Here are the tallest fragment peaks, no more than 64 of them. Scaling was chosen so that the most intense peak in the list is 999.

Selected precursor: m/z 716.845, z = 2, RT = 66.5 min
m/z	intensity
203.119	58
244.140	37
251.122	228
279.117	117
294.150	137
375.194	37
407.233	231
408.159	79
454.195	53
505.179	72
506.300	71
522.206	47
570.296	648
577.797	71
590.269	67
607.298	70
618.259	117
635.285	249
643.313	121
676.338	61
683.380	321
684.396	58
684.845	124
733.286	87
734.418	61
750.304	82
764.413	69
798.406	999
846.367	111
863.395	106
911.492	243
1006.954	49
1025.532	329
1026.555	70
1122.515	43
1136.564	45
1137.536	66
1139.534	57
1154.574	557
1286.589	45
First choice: FMENLDLYIM[+15.9949]K - confident, 99%
Modified residues: oxidation on M10; Elemental formula: C65H101N13O19S2; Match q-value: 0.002; Species: Plasmodium falciparum; Stretches of unproven order: none
Marked peaks: 294.150 y2 +M[+15.9949]K | 407.233 y3 +I | 570.296 y4 +Y | 683.380 y5 +L | 798.406 y6 +D | 911.492 y7 +L | 1025.532 y8 +N | 1154.574 y9 +E | 577.797 y9^2 | 643.313 y10^2 +M | 279.117 b2 +FM | 408.159 b3 +E | 522.206 b4 +N | 635.285 b5 +L | 750.304 b6 +D | 863.395 b7 +L | 1139.534 b9 +YI | 1286.589 b10 +M[+15.9949] | 506.300 y4-CH4SO | 1136.564 y9-H2O | 1137.536 y9-NH3 | 505.179 b4-NH3 | 618.259 b5-NH3 | 733.286 b6-NH3 | 846.367 b7-NH3 | 1122.515 b9-NH3 | 251.122 a2 | 684.845 prec-CH4SO^2

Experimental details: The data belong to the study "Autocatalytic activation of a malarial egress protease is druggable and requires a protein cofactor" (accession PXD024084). Organism: Plasmodium falciparum 3D7. Sample conditions: material: schizonts (in human erythrocytes); extract: anti-HA immunoprecipitate, SDS-PAGE gel band; fraction: gel band I. Enzyme used for proteolysis: trypsin. MS2 spectra: CID, acquired on Orbitrap Fusion Lumos.